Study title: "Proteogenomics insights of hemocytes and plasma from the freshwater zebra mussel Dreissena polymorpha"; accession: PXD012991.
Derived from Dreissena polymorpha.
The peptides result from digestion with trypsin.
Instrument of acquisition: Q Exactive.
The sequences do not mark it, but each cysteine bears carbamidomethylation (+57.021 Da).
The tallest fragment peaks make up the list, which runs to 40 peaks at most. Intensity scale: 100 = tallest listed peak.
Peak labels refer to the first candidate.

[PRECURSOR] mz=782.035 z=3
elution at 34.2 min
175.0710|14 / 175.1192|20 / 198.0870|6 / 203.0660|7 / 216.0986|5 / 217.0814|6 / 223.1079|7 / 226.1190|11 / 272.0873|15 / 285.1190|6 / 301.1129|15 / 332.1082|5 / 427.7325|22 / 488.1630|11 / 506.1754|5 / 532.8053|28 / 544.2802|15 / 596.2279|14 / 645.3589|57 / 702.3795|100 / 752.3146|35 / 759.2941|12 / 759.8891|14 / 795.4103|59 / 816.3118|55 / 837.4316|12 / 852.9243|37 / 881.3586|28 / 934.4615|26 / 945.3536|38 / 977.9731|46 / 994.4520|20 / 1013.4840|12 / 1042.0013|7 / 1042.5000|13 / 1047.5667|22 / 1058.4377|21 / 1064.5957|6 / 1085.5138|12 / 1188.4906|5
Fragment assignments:
mz,ion
175.1192,y1 +R
544.2802,y6
427.7325,y9^2 +PGR
1064.5957,y11 +PL
532.8053,y11^2
645.3589,y13^2 +PQ
702.3795,y14^2 +N
759.8891,y15^2 +D
795.4103,y16^2 +A
852.9243,y17^2 +D
934.4615,y18^2 +Y
977.9731,y19^2 +S
1013.4840,y20^2 +A
1042.0013,y21^2 +G
175.0710,b2 +SS
837.4316,y9-NH3
1047.5667,y11-NH3
301.1129,b4-H2O
198.0870,internal SGA-H2O
216.0986,internal SGA
226.1190,internal PQ
1042.5000,y21^2 13C
Assignment: SSSGASYDADNPQPLPGRPGSAGR
How sure: 99%
Also possible: none
Mods: none
Chemical formula: C96H150N32O37
Theoretical neutral mass: 2343.0840 Da
Backbone bonds with an ion: 14 of 23
Likely also present: SSDSELEGYCM[+15.9949]NR, 2+, precursor 782.31. Ions: b5 506.1754, y4 596.2279, y5 759.2941, y6 816.3118, y7 945.3536, y8 1058.4377